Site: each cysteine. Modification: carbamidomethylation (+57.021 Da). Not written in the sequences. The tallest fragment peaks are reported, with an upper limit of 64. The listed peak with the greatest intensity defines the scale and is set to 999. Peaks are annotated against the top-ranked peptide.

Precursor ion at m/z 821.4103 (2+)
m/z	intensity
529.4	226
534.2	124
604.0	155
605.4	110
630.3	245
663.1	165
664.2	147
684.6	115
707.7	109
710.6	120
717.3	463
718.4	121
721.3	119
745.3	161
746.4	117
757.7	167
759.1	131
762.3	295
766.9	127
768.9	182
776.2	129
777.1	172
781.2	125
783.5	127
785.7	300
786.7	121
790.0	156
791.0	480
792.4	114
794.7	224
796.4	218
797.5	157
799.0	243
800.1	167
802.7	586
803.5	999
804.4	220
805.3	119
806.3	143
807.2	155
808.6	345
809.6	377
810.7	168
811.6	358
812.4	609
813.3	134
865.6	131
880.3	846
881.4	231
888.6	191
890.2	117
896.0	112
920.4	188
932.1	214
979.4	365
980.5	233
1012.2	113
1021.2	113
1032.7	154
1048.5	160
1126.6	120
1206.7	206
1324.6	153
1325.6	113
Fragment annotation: 529.4 (y5), 630.3 (y6), 717.3 (y7), 880.3 (y8), 979.4 (y9), 1206.7 (y11), 604.0 (y11(2+)), 785.7 (y15(2+)), 762.3 (b8), 745.3 (b8-NH3), 812.4 (prec-H2O(2+)), 718.4 (y7 isotope), 881.4 (y8 isotope), 980.5 (y9 isotope)
Proposed sequence: ASGGYNLVYSTPEGVK (confidence 0.90)
Modified residues: none; Formula: C73H112N18O25; Precursor error: +0.9 ppm; Intensity explained: 32%; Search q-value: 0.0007; Source protein: Protoporphyrinogen oxidase (KP509_34G041000, A0A8T2QL57); Location: 350-365; Protein's organism: Ceratopteris richardii; Neutral mass: 1640.806 Da

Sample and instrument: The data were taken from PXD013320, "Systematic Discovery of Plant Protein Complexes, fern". This one is from Ceratopteris richardii. Conditions of this sample: run type: fraction series; material: frond extract; extract: native extract, size exclusion chromatography. Cleavage enzyme: trypsin. The instrument in this experiment was Orbitrap Fusion. MS2 resolution: low (0.5 m/z tolerance).